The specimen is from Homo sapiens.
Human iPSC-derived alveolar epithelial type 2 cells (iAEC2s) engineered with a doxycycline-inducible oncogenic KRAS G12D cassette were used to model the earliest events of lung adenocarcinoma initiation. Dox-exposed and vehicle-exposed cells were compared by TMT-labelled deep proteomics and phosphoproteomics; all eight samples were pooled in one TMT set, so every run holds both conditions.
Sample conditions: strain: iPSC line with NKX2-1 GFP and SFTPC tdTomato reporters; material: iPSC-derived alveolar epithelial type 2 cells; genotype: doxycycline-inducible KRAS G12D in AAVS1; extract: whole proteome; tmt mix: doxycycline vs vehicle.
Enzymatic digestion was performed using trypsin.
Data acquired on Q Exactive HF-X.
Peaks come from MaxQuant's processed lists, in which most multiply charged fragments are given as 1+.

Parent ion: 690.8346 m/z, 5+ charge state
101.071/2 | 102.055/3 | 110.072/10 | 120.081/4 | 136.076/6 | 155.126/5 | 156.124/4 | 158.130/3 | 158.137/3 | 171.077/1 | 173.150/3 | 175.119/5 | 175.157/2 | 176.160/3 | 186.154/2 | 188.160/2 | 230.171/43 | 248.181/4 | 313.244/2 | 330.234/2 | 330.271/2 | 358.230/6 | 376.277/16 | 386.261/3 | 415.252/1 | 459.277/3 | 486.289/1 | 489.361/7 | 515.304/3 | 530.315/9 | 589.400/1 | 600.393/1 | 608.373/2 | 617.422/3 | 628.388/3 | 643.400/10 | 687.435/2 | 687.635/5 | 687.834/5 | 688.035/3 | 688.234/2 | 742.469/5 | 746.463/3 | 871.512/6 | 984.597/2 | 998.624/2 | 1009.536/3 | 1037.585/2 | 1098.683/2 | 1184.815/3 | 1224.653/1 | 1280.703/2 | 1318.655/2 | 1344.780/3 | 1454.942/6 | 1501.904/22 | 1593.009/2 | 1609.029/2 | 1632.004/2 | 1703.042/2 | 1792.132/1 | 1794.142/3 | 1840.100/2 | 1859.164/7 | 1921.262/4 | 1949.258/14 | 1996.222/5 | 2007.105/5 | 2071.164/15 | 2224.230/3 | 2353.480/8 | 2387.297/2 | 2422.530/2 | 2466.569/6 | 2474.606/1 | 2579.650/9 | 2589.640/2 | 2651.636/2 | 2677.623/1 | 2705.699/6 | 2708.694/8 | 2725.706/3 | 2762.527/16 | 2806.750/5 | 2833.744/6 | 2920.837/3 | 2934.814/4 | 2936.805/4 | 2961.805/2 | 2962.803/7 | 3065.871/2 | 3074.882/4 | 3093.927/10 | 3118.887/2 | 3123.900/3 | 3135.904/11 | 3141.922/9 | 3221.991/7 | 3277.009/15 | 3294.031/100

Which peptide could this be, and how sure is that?
1) (+229.16)-QTALVELLK(+229.16)HK(+229.16)PK(+229.16)ATEEQLK(+229.16) (prob. 0.99)

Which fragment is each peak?
376.277  y1
489.361  y2
617.422  y3
746.463  y4
1501.904  y9
1859.164  y10
1996.222  y11
2353.480  y12
2466.569  y13
2579.650  y14
2708.694  y15
2920.837  y17
358.230  b1
459.277  b2
530.315  b3
643.400  b4
742.469  b5
871.512  b6
984.597  b7
1454.942  b9
1949.258  b11
2474.606  b14
2833.744  b17
2961.805  b18
3074.882  b19
600.393  y3-NH3
330.234  a1
1921.262  a11
687.435  parent-NH3^5
101.071  immonium Q
102.055  immonium E
110.072  immonium H
230.171  whole tag
687.635  parent-NH3^5 M+1
687.834  parent-NH3^5 M+2
688.035  parent-NH3^5 M+3

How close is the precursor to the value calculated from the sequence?
Expected m/z 690.8345; deviation +0.2 ppm.

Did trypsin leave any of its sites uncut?
No cut occurred after K9 and K13, so the count is 2.